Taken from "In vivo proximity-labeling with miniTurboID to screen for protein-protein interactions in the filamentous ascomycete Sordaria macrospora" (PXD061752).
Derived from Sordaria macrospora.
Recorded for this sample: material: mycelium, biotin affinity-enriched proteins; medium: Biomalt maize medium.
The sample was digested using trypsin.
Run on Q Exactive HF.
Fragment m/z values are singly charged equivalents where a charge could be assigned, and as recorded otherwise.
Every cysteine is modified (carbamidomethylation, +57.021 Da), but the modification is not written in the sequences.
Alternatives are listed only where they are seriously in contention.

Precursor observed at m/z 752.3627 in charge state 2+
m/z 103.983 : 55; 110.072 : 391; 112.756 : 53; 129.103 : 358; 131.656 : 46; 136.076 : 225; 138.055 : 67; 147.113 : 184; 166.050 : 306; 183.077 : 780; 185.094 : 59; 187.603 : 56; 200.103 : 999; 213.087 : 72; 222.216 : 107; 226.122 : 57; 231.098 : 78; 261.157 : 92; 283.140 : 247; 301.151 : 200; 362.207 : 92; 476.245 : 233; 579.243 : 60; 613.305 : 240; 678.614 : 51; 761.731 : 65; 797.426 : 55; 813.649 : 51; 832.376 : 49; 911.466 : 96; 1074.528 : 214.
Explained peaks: 110.072: imm. H, 129.103: y1-H2O, 136.076: imm. Y, 147.113: y1, 183.077: b2-NH3, 200.103: b2, 213.087: int. TE-H2O, 231.098: int. TE, 261.157: y2, 283.140: b3-H2O, 301.151: b3, 362.207: y3, 476.245: y4, 613.305: y5, 797.426: y7, 911.466: y8, 1074.528: y9
Peptide candidates:
  AQTEYNALHNTNK: 99%
Modifications: none | Chemical formula: C63H98N20O23 | Monoisotopic mass: 1502.7114 Da | Intensity explained: 81% | Cleavages seen: 10 of 12 | Species: Sordaria macrospora | Order not fixed by the main ion series: A1-Q2, A7-L8